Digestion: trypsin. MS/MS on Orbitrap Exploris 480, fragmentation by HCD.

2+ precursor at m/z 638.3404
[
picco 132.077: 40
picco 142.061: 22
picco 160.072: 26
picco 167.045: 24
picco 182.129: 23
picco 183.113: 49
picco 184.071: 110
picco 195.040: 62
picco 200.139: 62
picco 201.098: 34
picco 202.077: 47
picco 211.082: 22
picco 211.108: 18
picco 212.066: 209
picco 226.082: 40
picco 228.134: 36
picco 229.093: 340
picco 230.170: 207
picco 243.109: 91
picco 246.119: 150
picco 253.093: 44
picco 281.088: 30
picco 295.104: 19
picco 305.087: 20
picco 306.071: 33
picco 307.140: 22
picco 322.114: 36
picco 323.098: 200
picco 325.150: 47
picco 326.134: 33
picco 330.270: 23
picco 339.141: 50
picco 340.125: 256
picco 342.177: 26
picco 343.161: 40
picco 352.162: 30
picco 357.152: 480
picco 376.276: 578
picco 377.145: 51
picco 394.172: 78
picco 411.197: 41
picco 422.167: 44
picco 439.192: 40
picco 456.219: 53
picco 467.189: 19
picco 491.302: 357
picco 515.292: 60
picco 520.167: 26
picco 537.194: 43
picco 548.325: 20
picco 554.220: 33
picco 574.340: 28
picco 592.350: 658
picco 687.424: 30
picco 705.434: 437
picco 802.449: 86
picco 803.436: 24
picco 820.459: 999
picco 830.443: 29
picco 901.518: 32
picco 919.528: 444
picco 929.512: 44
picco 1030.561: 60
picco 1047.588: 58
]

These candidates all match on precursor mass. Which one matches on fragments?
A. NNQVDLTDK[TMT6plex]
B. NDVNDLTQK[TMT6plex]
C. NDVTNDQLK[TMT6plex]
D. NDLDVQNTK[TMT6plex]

It is A, NNQVDLTDK[TMT6plex]. Matched ions (b and y): 10 for A, 1 for B, 1 for C and 2 for D.

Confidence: secure, 99%
Ion assignments:
376.28,y1
491.30,y2
592.35,y3
705.43,y4
820.46,y5
919.53,y6
1047.59,y7
229.09,b2
357.15,b3
456.22,b4
574.34,y3-H2O
687.42,y4-H2O
802.45,y5-H2O
803.44,y5-NH3
901.52,y6-H2O
1030.56,y7-NH3
515.29,y7-H2O^2+
211.08,b2-H2O
212.07,b2-NH3
339.14,b3-H2O
340.13,b3-NH3
439.19,b4-NH3
554.22,b5-NH3
201.10,a2
200.14,internal QV-CO
228.13,internal QV
243.11,internal NQ
342.18,internal NQV
343.16,internal QVD
230.17,tag ion